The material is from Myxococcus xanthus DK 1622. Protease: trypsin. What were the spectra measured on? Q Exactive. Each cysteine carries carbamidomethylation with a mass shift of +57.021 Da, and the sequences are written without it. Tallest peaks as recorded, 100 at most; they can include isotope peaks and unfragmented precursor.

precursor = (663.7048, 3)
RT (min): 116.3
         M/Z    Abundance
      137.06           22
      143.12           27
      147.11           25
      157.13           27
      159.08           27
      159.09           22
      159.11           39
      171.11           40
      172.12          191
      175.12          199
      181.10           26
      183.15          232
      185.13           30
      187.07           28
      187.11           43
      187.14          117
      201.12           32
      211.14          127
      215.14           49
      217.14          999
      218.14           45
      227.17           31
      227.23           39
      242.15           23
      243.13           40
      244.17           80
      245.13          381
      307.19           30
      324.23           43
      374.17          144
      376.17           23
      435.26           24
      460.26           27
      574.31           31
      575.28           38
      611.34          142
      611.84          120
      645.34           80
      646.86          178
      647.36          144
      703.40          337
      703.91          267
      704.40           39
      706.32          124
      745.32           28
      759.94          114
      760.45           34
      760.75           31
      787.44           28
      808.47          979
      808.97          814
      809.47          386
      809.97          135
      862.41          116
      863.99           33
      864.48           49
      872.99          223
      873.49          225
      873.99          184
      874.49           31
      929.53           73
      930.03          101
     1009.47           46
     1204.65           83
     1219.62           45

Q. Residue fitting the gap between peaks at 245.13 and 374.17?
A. Difference 129.04, in line with glutamate (E) (residue mass 129.04).

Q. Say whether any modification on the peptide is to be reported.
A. Negative.

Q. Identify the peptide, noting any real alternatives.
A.
  MLEPILAPFREFLGTVR (prob. 99%)

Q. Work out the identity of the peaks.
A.
175.12: y1
611.34: y10^2
646.86: y11^2
703.40: y12^2
759.94: y13^2
808.47: y14^2
872.99: y15^2
929.53: y16^2
245.13: b2
374.17: b3
1204.65: y10-NH3
863.99: y15-H2O^2
864.48: y15-NH3^2
217.14: a2
143.12: int. LG-CO
157.13: int. LA-CO
159.08: int. GT
171.11: int. LG
183.15: int. PI-CO
185.13: int. LA
201.12: int. TV
211.14: int. PI
227.17: int. IL
243.13: int. LE
324.23: int. PIL
218.14: a2+i
611.84: y10^2+i
647.36: y11^2+i
703.91: y12^2+i
704.40: y12^2+2i
808.97: y14^2+i
809.47: y14^2+2i
809.97: y14^2+3i
873.49: y15^2+i
873.99: y15^2+2i
874.49: y15^2+3i
930.03: y16^2+i
Probable co-eluting peptide: TLSTALSVPLFGVMDAVDR [z=3] - b2 215.14, y5 575.28, y6 706.32, y8 862.41, y9 1009.47, y11 1219.62